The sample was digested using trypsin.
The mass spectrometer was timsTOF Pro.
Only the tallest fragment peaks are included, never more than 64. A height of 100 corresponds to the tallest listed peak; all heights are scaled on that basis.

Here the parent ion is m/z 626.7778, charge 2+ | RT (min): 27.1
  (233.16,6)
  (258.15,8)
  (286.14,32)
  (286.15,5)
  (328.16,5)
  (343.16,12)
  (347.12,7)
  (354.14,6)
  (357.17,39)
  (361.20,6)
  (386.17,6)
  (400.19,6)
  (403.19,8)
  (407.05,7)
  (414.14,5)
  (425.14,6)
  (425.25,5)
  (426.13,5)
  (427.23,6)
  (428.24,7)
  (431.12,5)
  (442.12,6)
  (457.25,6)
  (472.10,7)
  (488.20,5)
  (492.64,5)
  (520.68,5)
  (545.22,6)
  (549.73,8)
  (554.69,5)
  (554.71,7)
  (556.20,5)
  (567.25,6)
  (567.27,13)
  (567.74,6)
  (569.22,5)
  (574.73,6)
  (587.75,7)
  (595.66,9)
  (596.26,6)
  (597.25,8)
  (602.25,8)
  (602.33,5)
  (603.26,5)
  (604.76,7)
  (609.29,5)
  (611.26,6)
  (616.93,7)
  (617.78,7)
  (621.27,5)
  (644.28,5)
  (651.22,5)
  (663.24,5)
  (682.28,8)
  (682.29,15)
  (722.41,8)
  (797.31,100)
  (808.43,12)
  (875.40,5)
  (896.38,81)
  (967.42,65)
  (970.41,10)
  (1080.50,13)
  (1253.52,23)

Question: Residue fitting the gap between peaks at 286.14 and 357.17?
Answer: Taking the difference yields 71.03, in agreement with alanine (A), residue mass 71.04.

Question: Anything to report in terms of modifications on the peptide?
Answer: No, nothing to report.

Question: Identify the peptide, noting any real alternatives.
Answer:
1) GDIAVDDASMMK | 99%

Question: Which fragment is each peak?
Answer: 258.15 a3, 286.14 b3, 357.17 b4, 567.27 y5, 617.78 precursor-H2O++, 682.29 y6, 797.31 y7, 896.38 y8, 967.42 y9, 1080.50 y10

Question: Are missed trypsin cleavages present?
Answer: None.

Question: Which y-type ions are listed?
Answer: y5, y6, y7, y8, y9 and y10.

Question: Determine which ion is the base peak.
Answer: m/z 797.31 is identified as y7, representing the last 7 residues (DDASMMK), charge 1+.